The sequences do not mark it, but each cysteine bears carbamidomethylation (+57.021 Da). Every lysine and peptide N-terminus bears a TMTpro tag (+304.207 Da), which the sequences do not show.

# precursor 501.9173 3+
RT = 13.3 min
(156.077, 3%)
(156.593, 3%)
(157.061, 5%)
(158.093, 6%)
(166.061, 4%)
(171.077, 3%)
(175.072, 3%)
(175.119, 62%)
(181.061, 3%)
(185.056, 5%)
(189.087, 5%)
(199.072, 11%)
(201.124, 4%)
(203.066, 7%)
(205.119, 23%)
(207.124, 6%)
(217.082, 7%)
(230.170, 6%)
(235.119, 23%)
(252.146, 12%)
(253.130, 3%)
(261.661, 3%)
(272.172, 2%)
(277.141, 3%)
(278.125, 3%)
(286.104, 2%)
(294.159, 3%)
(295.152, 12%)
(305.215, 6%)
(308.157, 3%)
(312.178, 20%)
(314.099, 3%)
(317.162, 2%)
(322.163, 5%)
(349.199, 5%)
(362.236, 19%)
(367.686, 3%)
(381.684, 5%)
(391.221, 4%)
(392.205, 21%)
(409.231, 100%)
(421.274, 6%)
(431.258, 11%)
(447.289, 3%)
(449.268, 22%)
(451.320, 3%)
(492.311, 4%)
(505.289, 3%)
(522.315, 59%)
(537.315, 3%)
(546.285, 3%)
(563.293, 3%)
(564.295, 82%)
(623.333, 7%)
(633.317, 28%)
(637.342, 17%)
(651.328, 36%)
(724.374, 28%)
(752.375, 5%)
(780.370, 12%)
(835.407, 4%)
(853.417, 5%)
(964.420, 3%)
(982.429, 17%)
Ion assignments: y3 409.231, b3 564.295, y1 175.119, y4 522.315, b4 651.328, b4-H2O 633.317, y6 724.374, PH internal 235.119, y3 2+ 205.119, b2 449.268, y3-NH3 392.205, y2 312.178, b1 362.236, y5 637.342, b7 982.429, b5 780.370, y2-NH3 295.152, SE-H2O internal 199.072, b2-H2O 431.258, a4 623.333, SE internal 217.082, SD internal 203.066, cleaved tag 305.215, a2 421.274, PH-CO internal 207.124, y1-NH3 158.093, precursor 2+ 752.375, SE-CO internal 189.087, y7 853.417, SD-H2O internal 185.056, y7-H2O 835.407, y3-H2O 391.221, b7-H2O 964.420, y4 2+ 261.661, y2 2+ 156.593, y4-NH3 505.289, SD-CO internal 175.072, b3-H2O 546.285
Suggested sequence: GSDSESDLPHR (confidence 0.99)
PTMs: only the fixed ones | Formula: C55[13C]7H99N17[15N]2O24 | Matched intensity: 88% | Backbone bonds with an ion: 10 of 10 | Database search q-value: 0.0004 | Precursor neutral mass: 1502.730 Da | Residues whose order the peaks leave open: none

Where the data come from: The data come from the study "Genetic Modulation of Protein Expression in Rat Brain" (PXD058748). The sample was sourced from Rattus norvegicus. Experimental condition: material: whole brain. Peptides were generated by digestion with trypsin. Fragmentation by HCD; spectra measured on Orbitrap Fusion.